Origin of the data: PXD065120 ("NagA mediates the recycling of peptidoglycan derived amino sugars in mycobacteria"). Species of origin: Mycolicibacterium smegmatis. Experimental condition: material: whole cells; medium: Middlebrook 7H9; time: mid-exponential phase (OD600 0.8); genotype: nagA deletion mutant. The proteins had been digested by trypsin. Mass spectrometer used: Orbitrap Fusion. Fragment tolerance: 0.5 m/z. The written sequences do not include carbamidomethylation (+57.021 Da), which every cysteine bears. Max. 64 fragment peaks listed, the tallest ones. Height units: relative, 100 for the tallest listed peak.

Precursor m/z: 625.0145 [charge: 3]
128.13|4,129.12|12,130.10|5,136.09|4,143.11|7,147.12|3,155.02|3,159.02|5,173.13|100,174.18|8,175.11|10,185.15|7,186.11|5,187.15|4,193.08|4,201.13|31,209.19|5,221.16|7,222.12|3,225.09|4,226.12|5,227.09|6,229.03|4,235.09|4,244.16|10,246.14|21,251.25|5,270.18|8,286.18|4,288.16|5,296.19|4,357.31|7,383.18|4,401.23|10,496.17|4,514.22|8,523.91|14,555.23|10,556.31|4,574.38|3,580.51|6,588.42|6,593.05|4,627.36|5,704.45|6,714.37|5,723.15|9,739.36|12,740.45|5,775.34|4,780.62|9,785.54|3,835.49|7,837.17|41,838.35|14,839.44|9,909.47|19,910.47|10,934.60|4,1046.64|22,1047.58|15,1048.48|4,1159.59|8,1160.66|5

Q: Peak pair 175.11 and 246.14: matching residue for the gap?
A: Subtraction gives 71.03, which matches the residue mass of alanine (A) (71.04).

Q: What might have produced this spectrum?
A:
* TVLDTALLHAVIAGHDAR - 99%

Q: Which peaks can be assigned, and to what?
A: 175.11 y(1)+; 246.14 y(2)+; 555.23 y(5)+; 739.36 y(7)+; 909.47 y(9)+; 1046.64 y(10)+; 523.91 y(10)++; 1159.59 y(11)+; 580.51 y(11)++; 723.15 y(14)++; 780.62 y(15)++; 837.17 y(16)++; 201.13 b(2)+; 714.37 b(7)+; 296.19 b(3)-H2O+; 173.13 a(2)+; 286.18 a(3)+; 401.23 a(4)+; 556.31 y(5)+ 13C; 740.45 y(7)+ 13C; 910.47 y(9)+ 13C; 1047.58 y(10)+ 13C; 1160.66 y(11)+ 13C

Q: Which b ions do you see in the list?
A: b2 and b7.

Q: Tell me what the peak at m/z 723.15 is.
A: The peak at m/z 723.15 is assigned to y(14)++, which represents the last 14 residues (TALLHAVIAGHDAR), charge 2+.